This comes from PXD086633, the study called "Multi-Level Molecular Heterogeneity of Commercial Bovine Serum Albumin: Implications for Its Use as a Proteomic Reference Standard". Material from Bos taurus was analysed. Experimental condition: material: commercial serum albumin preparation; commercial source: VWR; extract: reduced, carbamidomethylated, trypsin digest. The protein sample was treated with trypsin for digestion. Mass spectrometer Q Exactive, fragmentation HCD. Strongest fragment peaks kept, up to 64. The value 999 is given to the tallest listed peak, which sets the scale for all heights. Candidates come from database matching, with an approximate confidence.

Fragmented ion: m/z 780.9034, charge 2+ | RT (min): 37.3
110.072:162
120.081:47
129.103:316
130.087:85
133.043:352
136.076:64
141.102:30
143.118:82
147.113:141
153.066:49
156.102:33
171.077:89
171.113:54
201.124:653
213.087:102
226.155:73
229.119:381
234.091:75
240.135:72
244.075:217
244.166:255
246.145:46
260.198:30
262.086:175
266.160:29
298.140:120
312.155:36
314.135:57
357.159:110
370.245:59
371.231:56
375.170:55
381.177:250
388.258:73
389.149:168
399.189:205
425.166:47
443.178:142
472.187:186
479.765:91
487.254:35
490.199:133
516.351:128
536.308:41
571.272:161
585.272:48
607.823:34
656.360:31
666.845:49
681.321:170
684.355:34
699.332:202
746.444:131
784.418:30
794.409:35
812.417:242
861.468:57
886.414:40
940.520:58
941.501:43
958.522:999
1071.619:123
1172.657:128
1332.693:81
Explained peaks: 129.103 -> y1-H2O; 130.087 -> y1-NH3; 133.043 -> imm(C(cam)); 147.113 -> y1; 201.124 -> a2; 213.087 -> int(PD); 229.119 -> b2; 234.091 -> int(C(cam)T-CO); 244.075 -> int(C(cam)T-H2O); 260.198 -> y2; 262.086 -> int(C(cam)T); 314.135 -> int(PDT); 357.159 -> int(IC(cam)T-H2O); 370.245 -> y3-H2O; 371.231 -> y3-NH3; 375.170 -> int(IC(cam)T); 388.258 -> y3; 389.149 -> b3; 443.178 -> int(PDTE); 472.187 -> b4-H2O; 479.765 -> y8++; 487.254 -> int(TEKQ); 490.199 -> b4; 516.351 -> y4; 536.308 -> y9++; 571.272 -> int(PDTEK); 585.272 -> b5-H2O; 666.845 -> y11++; 699.332 -> b12-NH3++; 746.444 -> y6; 861.468 -> y7; 940.520 -> y8-H2O; 941.501 -> y8-NH3; 958.522 -> y8; 1071.619 -> y9; 1172.657 -> y10; 1332.693 -> y11
Suggested sequence: DIC(cam)TLPDTEKQIK
Confidence: 0.99
Lower-ranked matches: none in contention
Mods: carbamidomethylation on C3
Calculated mass: 1559.7865 Da
Share of listed intensity explained: 72%
Bond coverage: 10 of 12
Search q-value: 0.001
Protein: Albumin (ALB, P02769)
Location: 535-547
Taxon: Bos taurus
Precursor neutral mass: 1559.792 Da
Cleavage: one end was not made by the enzyme